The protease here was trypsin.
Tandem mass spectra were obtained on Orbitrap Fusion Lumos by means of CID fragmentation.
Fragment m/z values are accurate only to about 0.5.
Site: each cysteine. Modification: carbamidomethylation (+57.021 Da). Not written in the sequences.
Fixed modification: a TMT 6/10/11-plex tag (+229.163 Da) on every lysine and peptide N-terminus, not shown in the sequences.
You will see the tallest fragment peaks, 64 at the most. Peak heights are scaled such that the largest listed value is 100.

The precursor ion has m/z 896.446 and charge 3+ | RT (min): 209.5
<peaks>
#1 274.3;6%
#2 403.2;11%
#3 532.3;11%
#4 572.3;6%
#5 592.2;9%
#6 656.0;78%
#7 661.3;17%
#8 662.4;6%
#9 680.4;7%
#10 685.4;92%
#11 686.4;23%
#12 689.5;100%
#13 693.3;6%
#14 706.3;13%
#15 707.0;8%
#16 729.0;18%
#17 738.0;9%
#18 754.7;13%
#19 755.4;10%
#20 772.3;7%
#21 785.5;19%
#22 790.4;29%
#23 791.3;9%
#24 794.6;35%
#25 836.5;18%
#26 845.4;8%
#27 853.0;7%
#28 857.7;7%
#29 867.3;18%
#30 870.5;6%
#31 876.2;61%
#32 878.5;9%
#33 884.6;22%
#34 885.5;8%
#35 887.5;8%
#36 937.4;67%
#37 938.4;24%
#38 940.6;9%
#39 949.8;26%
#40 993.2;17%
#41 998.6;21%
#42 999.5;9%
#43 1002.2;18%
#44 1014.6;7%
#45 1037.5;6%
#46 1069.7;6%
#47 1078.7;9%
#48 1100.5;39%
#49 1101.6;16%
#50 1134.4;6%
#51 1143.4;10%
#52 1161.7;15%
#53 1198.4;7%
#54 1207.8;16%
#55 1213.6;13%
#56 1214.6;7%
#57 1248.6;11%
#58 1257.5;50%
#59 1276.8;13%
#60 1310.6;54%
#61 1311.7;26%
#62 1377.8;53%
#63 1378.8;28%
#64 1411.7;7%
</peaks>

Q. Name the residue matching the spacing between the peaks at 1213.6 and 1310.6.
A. The gap is 97.0, which matches proline (P), residue mass 97.1.

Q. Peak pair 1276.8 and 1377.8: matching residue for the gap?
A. Peak-to-peak difference 101.0; matches threonine (T), residue mass 101.0.

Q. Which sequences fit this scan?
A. IQTLPSEYDTPLYFEEEEVR
Confidence: 99%

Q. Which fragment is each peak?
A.
  274.3 y2
  403.2 y3
  532.3 y4
  661.3 y5
  790.4 y6
  937.4 y7
  1100.5 y8
  1213.6 y9
  1310.6 y10
  656.0 y10++
  1411.7 y11
  706.3 y11++
  845.4 y13++
  1002.2 y16++
  572.3 b3
  685.4 b4
  998.6 b7
  1161.7 b8
  1276.8 b9
  1377.8 b10
  689.5 b10++
  738.0 b11++
  794.6 b12++
  876.2 b13++
  949.8 b14++
  1078.7 b16++
  1143.4 b17++
  1207.8 b18++
  1257.5 b19++
  772.3 y6-H2O
  836.5 y13-H2O++
  680.4 b10-H2O++
  729.0 b11-H2O++
  785.5 b12-H2O++
  940.6 b14-H2O++
  1069.7 b16-H2O++
  662.4 y5 13C
  686.4 b4 13C
  791.3 y6 13C
  938.4 y7 13C
  999.5 b7 13C
  1101.6 y8 13C
  1214.6 y9 13C
  1311.7 y10 13C
  1378.8 b10 13C

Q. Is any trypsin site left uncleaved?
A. Zero.